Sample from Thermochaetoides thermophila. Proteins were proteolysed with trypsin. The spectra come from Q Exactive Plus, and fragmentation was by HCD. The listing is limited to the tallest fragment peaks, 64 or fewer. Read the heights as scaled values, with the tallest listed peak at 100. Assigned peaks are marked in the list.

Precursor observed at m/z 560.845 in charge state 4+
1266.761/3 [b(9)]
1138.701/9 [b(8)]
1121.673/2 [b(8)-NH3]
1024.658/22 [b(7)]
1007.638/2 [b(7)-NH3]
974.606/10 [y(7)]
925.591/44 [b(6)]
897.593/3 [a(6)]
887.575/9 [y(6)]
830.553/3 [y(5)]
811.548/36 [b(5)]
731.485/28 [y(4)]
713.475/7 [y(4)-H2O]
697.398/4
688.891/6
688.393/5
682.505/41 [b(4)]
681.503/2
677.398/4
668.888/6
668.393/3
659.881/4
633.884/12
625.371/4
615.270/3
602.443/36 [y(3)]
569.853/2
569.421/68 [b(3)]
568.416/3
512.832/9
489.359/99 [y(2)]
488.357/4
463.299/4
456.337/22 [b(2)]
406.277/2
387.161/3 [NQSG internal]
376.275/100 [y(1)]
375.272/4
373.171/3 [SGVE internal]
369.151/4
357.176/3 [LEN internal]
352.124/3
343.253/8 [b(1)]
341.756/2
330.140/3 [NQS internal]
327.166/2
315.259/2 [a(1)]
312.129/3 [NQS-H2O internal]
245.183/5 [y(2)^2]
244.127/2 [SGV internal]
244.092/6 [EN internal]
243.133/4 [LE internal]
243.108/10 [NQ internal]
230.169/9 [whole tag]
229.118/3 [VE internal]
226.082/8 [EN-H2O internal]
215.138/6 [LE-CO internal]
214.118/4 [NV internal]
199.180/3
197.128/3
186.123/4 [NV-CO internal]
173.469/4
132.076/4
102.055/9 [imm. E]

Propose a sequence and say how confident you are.
[TMT6plex]-ILLLENVNQSGVEILK[TMT6plex] [very strong, 99%]

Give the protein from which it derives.
2-oxoglutarate reductase (CTHT_0028080, G0S7G7, Chaetomium thermophilum), residues 68 to 83.

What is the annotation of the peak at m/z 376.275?
m/z 376.275: y(1), the last residue (K), charge 1+.

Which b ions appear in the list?
b1, b2, b3, b4, b5, b6, b7, b8 and b9.